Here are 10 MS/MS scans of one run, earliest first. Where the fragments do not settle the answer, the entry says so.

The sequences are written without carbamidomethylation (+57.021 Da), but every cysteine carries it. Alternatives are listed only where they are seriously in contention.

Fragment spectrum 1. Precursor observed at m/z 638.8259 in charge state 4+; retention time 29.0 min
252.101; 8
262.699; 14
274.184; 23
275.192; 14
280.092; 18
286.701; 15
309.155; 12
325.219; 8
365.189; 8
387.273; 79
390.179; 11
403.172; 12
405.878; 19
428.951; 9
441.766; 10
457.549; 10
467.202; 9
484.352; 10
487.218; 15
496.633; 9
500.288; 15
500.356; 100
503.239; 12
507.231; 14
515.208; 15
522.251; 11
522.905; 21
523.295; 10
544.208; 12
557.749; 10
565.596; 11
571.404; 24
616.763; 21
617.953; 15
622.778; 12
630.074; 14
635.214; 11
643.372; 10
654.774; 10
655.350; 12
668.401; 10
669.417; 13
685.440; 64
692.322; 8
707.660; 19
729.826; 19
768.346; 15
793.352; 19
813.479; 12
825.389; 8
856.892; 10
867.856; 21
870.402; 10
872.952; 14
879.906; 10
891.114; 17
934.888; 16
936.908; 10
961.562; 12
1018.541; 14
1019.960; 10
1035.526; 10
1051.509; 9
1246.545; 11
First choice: KNCELFEKHGEYGFQNALIVR (90%)
Intensity explained: 36%
Peaks accounted for: 500.356 y_4; 387.273 y_3; 685.440 y_6; 571.404 y_5; 274.184 y_2; 768.346 b_12++; 655.350 y_11++; 813.479 y_7; 403.172 b_3; 390.179 int(FQN); 870.402 b_14++; 668.401 y_6-NH3

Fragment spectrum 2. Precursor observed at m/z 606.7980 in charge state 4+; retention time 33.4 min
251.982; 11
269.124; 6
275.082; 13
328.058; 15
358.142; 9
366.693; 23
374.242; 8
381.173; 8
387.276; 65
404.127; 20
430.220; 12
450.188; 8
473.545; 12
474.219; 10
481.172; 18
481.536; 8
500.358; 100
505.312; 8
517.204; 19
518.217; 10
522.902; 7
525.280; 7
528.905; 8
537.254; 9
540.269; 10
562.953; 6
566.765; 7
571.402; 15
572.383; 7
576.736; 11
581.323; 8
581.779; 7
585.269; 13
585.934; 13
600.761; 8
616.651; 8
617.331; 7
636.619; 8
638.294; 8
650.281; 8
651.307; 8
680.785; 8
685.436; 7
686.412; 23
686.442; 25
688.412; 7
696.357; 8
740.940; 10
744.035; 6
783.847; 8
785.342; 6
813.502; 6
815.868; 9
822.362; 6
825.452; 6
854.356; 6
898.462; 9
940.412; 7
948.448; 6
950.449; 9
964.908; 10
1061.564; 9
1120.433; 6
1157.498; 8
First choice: NCELFEKHGEYGFQNALIVR (90%)
Intensity explained: 32%
Peaks accounted for: 500.358 y_4; 387.276 y_3; 404.127 b_3; 517.204 b_4; 571.402 y_5; 275.082 b_2; 685.436 y_6; 813.502 y_7

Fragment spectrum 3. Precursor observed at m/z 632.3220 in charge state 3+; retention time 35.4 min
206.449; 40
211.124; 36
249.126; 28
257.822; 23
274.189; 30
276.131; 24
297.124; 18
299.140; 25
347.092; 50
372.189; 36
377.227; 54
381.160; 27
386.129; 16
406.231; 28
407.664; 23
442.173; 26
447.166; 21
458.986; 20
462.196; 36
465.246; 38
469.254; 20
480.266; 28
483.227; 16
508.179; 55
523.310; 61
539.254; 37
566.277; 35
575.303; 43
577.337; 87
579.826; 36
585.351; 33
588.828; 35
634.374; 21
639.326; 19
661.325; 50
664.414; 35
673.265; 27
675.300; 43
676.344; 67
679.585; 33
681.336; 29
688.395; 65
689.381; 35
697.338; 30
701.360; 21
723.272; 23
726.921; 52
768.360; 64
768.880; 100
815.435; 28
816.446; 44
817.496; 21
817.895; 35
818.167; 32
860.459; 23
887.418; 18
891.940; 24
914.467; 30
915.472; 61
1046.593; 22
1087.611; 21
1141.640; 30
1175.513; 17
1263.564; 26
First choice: LFVSGACDASAKLWDVR (90%)
Intensity explained: 9%
Peaks accounted for: 768.360 y_14++; 575.303 y_4; 372.189 y_3-NH3; 817.895 y_15++; 274.189 y_2

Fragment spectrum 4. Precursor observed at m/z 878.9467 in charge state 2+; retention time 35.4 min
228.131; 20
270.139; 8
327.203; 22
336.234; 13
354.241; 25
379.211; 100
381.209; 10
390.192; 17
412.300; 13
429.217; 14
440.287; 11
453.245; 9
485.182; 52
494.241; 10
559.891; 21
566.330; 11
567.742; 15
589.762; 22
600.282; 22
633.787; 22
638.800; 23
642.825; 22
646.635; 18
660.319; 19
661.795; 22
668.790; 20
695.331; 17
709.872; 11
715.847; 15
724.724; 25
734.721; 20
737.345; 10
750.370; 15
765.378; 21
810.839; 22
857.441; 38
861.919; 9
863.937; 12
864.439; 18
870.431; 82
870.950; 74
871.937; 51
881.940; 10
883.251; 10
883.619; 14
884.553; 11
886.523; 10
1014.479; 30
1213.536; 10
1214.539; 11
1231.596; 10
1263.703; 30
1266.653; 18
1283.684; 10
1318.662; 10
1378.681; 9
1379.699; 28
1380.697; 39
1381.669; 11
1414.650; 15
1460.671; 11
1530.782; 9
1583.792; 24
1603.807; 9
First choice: NIVLSGGSTMFRDFGR (90%)
Intensity explained: 24%
Peaks accounted for: 379.211 y_3; 870.431 precursor-NH3++; 327.203 b_3; 765.378 y_14++; 228.131 b_2; 715.847 y_13++; 440.287 b_4; 566.330 b_6-H2O; 1214.539 y_11-NH3 isotope; 494.241 y_4; 1213.536 y_11-NH3; 1378.681 b_13

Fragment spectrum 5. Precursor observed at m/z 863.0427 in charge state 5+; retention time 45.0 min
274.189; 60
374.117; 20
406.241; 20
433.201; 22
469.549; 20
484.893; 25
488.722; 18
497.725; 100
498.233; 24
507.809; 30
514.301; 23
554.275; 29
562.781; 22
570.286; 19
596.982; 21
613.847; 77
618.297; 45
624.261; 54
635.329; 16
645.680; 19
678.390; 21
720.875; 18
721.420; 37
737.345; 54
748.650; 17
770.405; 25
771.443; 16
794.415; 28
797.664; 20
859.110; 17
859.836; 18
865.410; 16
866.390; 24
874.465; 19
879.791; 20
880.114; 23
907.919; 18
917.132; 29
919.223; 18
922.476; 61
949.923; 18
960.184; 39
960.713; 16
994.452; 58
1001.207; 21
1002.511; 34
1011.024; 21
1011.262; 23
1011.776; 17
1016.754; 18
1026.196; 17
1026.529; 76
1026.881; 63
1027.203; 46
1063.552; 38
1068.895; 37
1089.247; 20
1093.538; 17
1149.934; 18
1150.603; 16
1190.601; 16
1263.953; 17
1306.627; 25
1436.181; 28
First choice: LHDEEIQELQAQIQEQHVQIDMDVSKPDLTAALRDVR (90%)
Intensity explained: 43%
Peaks accounted for: 497.725 b_8++; 613.847 y_11++; 274.189 y_2; 994.452 b_8; 737.345 b_6; 624.261 b_5; 618.297 b_10++; 1063.552 y_19-NH3++; 1068.895 y_28+++; 721.420 y_13++; 1002.511 y_26+++; 507.809 y_9++; 554.275 b_9++; 1306.627 b_11; 514.301 y_14+++; 433.201 b_7++; 374.117 int(DEE); 488.722 b_8-H2O++; 1026.196 y_27+++; 865.410 b_7

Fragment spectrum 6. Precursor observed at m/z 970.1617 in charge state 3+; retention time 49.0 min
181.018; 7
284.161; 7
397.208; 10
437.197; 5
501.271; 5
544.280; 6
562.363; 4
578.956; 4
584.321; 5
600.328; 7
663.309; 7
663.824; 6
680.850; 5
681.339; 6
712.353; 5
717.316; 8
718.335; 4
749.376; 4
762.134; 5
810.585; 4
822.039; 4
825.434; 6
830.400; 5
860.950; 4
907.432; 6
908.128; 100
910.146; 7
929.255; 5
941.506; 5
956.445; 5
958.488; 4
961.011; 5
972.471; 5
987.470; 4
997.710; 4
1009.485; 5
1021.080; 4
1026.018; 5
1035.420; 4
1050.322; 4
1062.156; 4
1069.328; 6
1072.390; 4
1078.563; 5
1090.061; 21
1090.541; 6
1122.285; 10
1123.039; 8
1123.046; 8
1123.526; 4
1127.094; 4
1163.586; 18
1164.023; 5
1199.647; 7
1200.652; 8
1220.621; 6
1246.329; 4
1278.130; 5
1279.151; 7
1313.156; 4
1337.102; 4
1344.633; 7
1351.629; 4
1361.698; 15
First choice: SVPADIFQMQATTRYPGAYYIFQIK (90%)
Intensity explained: 42%
Peaks accounted for: 908.128 y_23+++; 1090.061 y_18++; 1163.586 y_19++; 1361.698 y_23++; 1200.652 y_10 isotope; 600.328 y_10++; 284.161 b_3; 1199.647 y_10; 712.353 b_7-H2O; 1026.018 y_17++; 860.950 y_14++; 1313.156 y_22++

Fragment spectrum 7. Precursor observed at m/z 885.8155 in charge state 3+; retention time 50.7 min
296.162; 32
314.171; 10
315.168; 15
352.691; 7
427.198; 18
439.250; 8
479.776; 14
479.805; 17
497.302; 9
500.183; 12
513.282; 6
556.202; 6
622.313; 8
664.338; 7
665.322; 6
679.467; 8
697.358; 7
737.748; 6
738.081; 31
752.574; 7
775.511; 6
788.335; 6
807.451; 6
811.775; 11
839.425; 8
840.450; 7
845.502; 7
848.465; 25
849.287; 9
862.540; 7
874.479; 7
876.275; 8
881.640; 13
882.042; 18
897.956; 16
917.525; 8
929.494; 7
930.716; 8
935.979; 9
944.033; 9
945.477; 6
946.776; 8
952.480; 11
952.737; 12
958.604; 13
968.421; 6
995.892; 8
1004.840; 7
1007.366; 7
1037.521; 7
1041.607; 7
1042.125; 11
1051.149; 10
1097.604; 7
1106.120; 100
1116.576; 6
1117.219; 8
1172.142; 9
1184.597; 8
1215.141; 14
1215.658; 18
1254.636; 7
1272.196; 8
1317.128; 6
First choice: [Acetyl]-ALSMPLNGLKEEDKEPIIELFVK (90%)
Intensity explained: 30%
Peaks accounted for: 1106.120 y_19++; 296.162 b_3-H2O; 427.198 b_4-H2O; 479.805 y_8++; 897.956 b_16++; 958.604 y_8; 314.171 b_3; 944.033 y_16++; 1097.604 y_19-NH3++

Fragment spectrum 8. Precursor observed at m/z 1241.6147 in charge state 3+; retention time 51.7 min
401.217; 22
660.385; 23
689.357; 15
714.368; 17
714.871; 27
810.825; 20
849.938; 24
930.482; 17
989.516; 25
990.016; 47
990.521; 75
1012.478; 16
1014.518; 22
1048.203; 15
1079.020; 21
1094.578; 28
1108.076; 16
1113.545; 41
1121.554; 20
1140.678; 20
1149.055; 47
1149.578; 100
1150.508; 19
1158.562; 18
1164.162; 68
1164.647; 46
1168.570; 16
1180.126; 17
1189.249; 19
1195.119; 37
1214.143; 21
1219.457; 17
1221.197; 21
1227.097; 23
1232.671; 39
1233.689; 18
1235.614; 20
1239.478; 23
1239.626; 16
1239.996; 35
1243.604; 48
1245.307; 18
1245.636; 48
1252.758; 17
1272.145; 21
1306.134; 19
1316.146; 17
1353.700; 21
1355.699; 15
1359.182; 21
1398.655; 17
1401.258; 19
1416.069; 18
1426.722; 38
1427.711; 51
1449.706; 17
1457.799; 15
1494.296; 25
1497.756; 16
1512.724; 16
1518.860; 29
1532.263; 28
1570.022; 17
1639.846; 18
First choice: GIFGFTDSDCIGKISFPAIQAAPSFSNSFPQIFR (60%)
Peaks accounted for: 990.521 y_8-H2O; 990.016 y_18++ isotope; 1149.055 b_22++; 1113.545 b_21++; 1426.722 y_12; 989.516 y_18++; 660.385 y_5; 1235.614 precursor-H2O+++; 1306.134 b_25-NH3++; 1398.655 b_13; 1449.706 y_26++; 1497.756 y_13

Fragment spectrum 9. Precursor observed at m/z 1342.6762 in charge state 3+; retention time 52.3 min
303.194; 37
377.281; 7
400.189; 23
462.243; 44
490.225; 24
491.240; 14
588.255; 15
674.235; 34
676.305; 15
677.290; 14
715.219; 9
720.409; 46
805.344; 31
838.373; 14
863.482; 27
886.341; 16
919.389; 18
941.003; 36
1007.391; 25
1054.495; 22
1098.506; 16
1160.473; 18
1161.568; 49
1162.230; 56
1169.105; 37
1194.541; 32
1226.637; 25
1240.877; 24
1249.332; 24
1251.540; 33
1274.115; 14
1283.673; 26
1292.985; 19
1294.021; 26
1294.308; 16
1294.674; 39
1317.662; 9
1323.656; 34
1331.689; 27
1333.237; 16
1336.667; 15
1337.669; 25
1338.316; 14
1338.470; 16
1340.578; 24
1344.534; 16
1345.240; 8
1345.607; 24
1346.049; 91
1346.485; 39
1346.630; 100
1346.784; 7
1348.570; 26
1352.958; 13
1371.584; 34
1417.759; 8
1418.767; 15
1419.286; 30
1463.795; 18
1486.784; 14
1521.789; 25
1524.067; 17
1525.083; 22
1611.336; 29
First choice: FNDLGEENFQGLVLIAFSQYLQQCPFDEHVKLVK (60%)
Peaks accounted for: 1346.630 b_12-H2O; 1169.105 y_19++; 1251.540 b_11; 1194.541 b_10; 805.344 b_7; 1611.336 y_27++; 1331.689 y_22++; 490.225 b_4; 919.389 b_8; 676.305 b_6; 1336.667 precursor-H2O+++

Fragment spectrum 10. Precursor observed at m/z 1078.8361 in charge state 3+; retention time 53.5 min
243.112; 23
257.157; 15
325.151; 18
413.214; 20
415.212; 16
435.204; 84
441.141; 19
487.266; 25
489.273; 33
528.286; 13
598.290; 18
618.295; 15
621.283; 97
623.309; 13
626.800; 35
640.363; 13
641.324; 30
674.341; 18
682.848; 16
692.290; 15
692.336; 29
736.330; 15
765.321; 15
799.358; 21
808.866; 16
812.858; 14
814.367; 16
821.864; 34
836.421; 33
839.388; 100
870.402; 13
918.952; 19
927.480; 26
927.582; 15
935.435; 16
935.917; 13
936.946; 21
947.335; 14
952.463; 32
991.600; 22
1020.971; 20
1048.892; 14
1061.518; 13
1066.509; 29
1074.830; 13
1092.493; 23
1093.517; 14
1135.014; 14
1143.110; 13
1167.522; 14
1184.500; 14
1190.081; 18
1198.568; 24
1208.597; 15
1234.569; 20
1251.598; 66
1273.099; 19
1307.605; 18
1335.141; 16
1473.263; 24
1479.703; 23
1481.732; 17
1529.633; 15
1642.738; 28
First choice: VLSWDSFNTGDCFILDLGQNIFAWCGAK (90%)
Intensity explained: 41%
Peaks accounted for: 839.388 y_7; 621.283 y_5; 435.204 y_4; 1251.598 y_11; 489.273 int(FILD); 952.463 y_8; 1066.509 y_9; 1642.738 b_14; 1479.703 y_13; 413.214 int(LGQN); 1234.569 y_11-NH3; 674.341 y_12-NH3++; 682.848 y_12++; 935.435 y_8-NH3; 1529.633 b_13; 1135.014 y_20-NH3++

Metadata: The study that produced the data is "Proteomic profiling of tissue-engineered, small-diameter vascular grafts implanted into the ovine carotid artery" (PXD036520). This sample is of Ovis aries origin. The sample was digested using trypsin. Instrument: timsTOF Pro.